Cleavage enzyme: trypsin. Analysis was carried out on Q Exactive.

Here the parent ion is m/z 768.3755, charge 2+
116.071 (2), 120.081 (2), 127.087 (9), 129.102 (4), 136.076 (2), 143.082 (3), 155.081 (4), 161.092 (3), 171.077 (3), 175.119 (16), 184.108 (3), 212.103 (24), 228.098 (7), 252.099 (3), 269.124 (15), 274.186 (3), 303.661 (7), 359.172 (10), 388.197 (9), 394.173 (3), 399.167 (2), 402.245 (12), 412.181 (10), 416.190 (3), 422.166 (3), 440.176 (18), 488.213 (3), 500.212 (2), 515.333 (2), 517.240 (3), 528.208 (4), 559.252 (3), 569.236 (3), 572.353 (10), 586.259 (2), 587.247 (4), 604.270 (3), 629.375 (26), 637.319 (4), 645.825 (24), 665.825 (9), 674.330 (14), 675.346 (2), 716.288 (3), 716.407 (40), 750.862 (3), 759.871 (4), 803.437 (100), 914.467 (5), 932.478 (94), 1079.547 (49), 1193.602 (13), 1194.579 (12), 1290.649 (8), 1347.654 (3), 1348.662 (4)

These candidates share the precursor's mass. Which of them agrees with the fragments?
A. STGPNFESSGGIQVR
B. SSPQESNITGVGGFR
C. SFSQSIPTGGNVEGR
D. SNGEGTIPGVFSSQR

Option A, STGPNFESSGGIQVR.

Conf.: near certain, 99%
Matched peaks:
* 175.119 = y1
* 274.186 = y2
* 402.245 = y3
* 515.333 = y4
* 572.353 = y5
* 629.375 = y6
* 716.407 = y7
* 803.437 = y8
* 932.478 = y9
* 1079.547 = y10
* 1193.602 = y11
* 1290.649 = y12
* 645.825 = y12^2
* 1347.654 = y13
* 674.330 = y13^2
* 604.270 = b6
* 914.467 = y9-H2O
* 637.319 = y12-NH3^2
* 665.825 = y13-NH3^2
* 171.077 = b2-H2O
* 228.098 = b3-H2O
* 440.176 = b5-NH3
* 586.259 = b6-H2O
* 587.247 = b6-NH3
* 716.288 = b7-NH3
* 161.092 = a2
* 759.871 = precursor-NH3^2
* 127.087 = internal-GP-CO
* 155.081 = internal-GP
* 184.108 = internal-PN-CO
* 212.103 = internal-PN
* 269.124 = internal-GPN
* 359.172 = internal-PNF
* 416.190 = internal-GPNF
* 488.213 = internal-PNFE
* 120.081 = immonium F
* 1348.662 = y13 13C